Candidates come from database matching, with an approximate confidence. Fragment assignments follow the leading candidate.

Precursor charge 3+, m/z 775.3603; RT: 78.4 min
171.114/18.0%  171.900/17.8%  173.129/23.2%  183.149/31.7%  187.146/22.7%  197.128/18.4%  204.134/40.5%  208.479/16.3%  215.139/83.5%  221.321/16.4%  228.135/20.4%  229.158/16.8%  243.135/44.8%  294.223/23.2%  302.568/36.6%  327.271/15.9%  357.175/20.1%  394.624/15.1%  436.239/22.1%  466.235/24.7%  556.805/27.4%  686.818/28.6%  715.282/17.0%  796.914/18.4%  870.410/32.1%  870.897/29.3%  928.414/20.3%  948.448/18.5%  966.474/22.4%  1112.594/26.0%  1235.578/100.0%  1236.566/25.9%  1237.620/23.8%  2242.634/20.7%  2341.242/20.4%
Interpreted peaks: 204.134 is y2 | 466.235 is y4 | 1235.578 is y11 | 686.818 is y12++ | 870.410 is y15++ | 243.135 is b2 | 357.175 is b3 | 215.139 is a2
Call: LENLDYGFHPIEDLSDFDGK
Est. probability: 0.90
Monoisotopic mass: 2323.0645 Da
Share of listed intensity explained: 39%
Bonds covered: 7 of 19
Protein match: LTD domain-containing protein (ASPBRDRAFT_61553, A0A1L9V2F2)
Position in protein: 102-121
Taxon: Aspergillus brasiliensis
Residues whose order the peaks leave open: L1-E2, L4-D5, Y6-F8, P10-D16, F17-D18, G19-K20

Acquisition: Taxonomy: Aspergillus brasiliensis CBS 101740. The sample: strain: CBS 101740; material: conidia; treatment: untreated control; dose: 0 J/cm2. Peptides were generated by digestion with trypsin. MS used: Q Exactive HF.